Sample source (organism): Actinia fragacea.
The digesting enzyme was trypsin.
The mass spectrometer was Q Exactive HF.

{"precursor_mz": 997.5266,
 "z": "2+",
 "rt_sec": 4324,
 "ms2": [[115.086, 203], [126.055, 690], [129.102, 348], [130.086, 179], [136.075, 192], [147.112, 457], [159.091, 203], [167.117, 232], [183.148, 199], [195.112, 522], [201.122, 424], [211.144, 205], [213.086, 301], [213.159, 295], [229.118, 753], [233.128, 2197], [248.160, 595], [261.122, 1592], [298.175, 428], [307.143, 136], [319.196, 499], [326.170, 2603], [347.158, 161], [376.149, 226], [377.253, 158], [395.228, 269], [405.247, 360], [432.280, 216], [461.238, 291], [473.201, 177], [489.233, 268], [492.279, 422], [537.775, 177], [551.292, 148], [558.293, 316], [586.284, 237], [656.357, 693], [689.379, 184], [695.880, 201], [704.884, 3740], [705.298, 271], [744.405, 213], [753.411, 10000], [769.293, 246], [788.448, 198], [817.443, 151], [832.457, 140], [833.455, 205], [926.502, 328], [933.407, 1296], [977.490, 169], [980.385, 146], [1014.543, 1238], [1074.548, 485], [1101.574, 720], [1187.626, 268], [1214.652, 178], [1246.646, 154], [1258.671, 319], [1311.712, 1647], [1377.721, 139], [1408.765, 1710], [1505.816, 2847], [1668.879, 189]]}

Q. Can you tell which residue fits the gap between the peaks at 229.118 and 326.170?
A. Gap of 97.052 observed, consistent with residue mass 97.053 for proline (P).

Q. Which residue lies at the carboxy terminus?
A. Residue: lysine (K).

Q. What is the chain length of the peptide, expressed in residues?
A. The peptide is 18 residues long.

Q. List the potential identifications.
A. DLPYPPPLSPEVQEIATK
Certainty: 99%

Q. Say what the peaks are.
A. 147.112 = y(1), 248.160 = y(2), 319.196 = y(3), 432.280 = y(4), 689.379 = y(6), 788.448 = y(7), 1014.543 = y(9), 1101.574 = y(10), 551.292 = y(10) 2+, 1214.652 = y(11), 1311.712 = y(12), 656.357 = y(12) 2+, 1408.765 = y(13), 704.884 = y(13) 2+, 1505.816 = y(14), 753.411 = y(14) 2+, 1668.879 = y(15), 229.118 = b(2), 326.170 = b(3), 489.233 = b(4), 586.284 = b(5), 129.102 = y(1)-H2O, 130.086 = y(1)-NH3, 695.880 = y(13)-H2O 2+, 744.405 = y(14)-H2O 2+, 201.122 = a(2), 298.175 = a(3), 461.238 = a(4), 558.293 = a(5), 167.117 = int. PP-CO, 183.148 = int. LP-CO, 195.112 = int. PP, 211.144 = int. LP, 233.128 = int. PY-CO, 261.122 = int. PY, 395.228 = int. PPLS, 405.247 = int. PPPL, 492.279 = int. PPPLS, 136.075 = Y immonium

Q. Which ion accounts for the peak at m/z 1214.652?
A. The ion at m/z 1214.652 is y(11), corresponding to the last 11 residues (LSPEVQEIATK), charge 1+.